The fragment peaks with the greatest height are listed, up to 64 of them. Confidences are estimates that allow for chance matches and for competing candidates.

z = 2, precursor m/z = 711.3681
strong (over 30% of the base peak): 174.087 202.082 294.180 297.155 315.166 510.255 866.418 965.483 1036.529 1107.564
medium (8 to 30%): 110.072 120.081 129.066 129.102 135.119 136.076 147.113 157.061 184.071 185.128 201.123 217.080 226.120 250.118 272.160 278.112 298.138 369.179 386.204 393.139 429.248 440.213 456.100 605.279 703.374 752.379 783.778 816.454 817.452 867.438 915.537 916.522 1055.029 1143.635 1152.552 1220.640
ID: NSLAAVNLESEFK [99%]
Molecular formula: C62H100N16O22 | Theoretical neutral mass: 1420.7198 Da | Error: +1.3 ppm | Share of listed intensity explained: 72%
Fragment assignments: {"120.081": "F immonium", "129.102": "y1-18", "147.113": "y1", "174.087": "a2", "184.071": "b2-18", "185.128": "internal LA", "201.123": "internal SL", "202.082": "b2", "217.080": "internal ES", "272.160": "internal SLA", "294.180": "y2", "297.155": "b3-18", "298.138": "b3-17", "315.166": "b3", "369.179": "b4-17", "386.204": "b4", "440.213": "b5-17", "510.255": "y4", "752.379": "y6", "866.418": "y7", "965.483": "y8", "1036.529": "y9", "1107.564": "y10", "1220.640": "y11"}

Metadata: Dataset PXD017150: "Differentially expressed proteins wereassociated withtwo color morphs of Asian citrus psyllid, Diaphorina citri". Source organism: Diaphorina citri. enzyme=trypsin. Acquisition instrument: Q Exactive.